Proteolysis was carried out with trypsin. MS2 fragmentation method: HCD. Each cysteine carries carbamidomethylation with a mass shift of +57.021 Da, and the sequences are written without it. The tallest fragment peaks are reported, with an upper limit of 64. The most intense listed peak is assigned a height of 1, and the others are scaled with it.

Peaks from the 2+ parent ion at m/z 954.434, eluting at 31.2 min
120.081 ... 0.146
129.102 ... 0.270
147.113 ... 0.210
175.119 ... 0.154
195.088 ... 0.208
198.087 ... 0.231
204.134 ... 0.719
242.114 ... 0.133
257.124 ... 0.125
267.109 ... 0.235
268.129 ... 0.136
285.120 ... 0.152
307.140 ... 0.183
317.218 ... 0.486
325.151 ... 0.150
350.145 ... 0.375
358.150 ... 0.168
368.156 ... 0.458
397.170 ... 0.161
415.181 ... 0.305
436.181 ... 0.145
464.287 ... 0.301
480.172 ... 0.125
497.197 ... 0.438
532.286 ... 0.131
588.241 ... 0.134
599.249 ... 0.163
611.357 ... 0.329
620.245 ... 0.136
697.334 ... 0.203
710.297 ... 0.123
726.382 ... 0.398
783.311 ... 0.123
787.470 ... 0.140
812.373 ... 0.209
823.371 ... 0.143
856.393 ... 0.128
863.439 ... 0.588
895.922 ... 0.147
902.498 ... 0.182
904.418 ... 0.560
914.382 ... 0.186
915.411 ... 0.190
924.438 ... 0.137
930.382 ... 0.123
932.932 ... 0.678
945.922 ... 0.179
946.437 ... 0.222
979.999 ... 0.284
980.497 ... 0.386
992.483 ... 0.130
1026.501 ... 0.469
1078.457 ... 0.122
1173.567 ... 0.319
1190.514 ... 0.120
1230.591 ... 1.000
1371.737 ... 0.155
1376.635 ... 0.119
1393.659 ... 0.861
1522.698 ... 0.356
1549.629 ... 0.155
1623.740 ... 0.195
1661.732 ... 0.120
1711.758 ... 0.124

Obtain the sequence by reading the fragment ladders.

The 2+ precursor at m/z 954.434 corresponds to a neutral mass of 1906.853 Da.

y ladder, read from the C-terminal end, beginning with water plus a proton (19.018):
y1 147.113: +128.095 = K
y2 204.134: +57.021 = G
y3 317.218: +113.084 = L/I
y4 464.287: +147.069 = F
y5 611.357: +147.070 = F
y6 726.382: +115.025 = D
y7 863.439: +137.057 = H
y8 1026.501: +163.062 = Y
y9 1173.567: +147.066 = F
y10 1230.591: +57.024 = G
y11 1393.659: +163.068 = Y
y12 1522.698: +129.039 = E
y13 1623.740: +101.042 = T
Delta mass, final y ion to intact peptide (MH+): 284.12 = possibly F + H (order not shown)

The b series is read from the N-terminus and starts from a proton (1.007):
b? 198.087: +197.080 = residues not identified by this step
b? 285.120: +87.033 = S

Combined: [197.080 Da]STEYGFYHDFFLGK. These steps give only the mass of each gap. L is written for L/I.

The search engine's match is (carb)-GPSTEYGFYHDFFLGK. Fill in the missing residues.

Gap 197.080 -> (carb)-GP (197.080)
Calculated mass 1906.853 Da; observed 1906.853 Da.

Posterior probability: 99%
Fragment annotation: 147.11 y(1), 204.13 y(2), 317.22 y(3), 464.29 y(4), 611.36 y(5), 726.38 y(6), 863.44 y(7), 1026.50 y(8), 1173.57 y(9), 1230.59 y(10), 1393.66 y(11), 697.33 y(11) 2+, 1522.70 y(12), 1623.74 y(13), 812.37 y(13) 2+, 904.42 y(15) 2+, 198.09 b(2), 285.12 b(3), 129.10 y(1)-H2O, 1376.64 y(11)-NH3, 267.11 b(3)-H2O, 368.16 b(4)-H2O, 497.20 b(5)-H2O, 257.12 a(3), 945.92 parent-NH3 2+, 415.18 internal-PSTE, 120.08 immonium F